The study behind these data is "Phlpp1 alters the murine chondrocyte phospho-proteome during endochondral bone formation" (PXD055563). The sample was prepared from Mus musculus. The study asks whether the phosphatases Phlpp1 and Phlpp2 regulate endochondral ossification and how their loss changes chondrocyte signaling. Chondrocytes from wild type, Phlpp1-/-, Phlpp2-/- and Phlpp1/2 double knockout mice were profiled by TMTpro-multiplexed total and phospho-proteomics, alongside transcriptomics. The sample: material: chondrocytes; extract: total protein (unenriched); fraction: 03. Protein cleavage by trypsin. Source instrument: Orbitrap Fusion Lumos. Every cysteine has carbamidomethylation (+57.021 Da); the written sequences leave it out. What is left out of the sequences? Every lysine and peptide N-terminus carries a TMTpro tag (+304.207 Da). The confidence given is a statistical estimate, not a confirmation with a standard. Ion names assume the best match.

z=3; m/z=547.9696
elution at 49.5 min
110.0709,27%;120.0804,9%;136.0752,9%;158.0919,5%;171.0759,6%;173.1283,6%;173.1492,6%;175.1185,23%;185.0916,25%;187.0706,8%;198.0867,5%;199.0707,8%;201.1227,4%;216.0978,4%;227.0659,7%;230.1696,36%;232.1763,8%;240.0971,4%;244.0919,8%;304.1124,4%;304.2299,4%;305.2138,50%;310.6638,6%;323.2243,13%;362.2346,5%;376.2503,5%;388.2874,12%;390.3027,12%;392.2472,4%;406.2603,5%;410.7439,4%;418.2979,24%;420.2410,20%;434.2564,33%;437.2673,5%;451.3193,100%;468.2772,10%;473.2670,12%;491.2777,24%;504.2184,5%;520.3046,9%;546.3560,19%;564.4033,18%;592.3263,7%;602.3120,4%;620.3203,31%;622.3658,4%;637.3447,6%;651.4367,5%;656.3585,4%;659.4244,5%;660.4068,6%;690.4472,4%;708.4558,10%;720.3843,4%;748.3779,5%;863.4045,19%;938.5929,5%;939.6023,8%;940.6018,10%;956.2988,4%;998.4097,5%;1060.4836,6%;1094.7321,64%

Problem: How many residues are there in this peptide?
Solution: The peptide is 10 residues long.

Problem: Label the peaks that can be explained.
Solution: 451.3193 y1 +K; 564.4033 y2 +L; 651.4367 y3 +S; 708.4558 y4 +G; 434.2564 b1 +E; 491.2777 b2 +G; 620.3203 b3 +E; 748.3779 b4 +Q; 863.4045 b5 +D; 690.4472 y4-H2O; 473.2670 b2-H2O; 602.3120 b3-H2O; 1060.4836 b8-H2O; 406.2603 a1; 592.3263 a3; 720.3843 a4; 198.0867 AGS-H2O internal; 216.0978 AGS internal; 244.0919 DAG internal; 305.2138 cleaved tag

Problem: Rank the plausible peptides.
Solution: EGEQDAGSLK
Match confidence: 0.99

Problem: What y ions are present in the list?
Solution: y1, y2, y3 and y4.

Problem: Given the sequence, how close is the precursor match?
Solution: Error +0.2 ppm vs. calculated m/z 547.9695.

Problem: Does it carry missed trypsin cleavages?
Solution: The peptide contains none.

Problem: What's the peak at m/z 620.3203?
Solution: Assignment for m/z 620.3203: b3, i.e. the first 3 residues (EGE), charge 1+.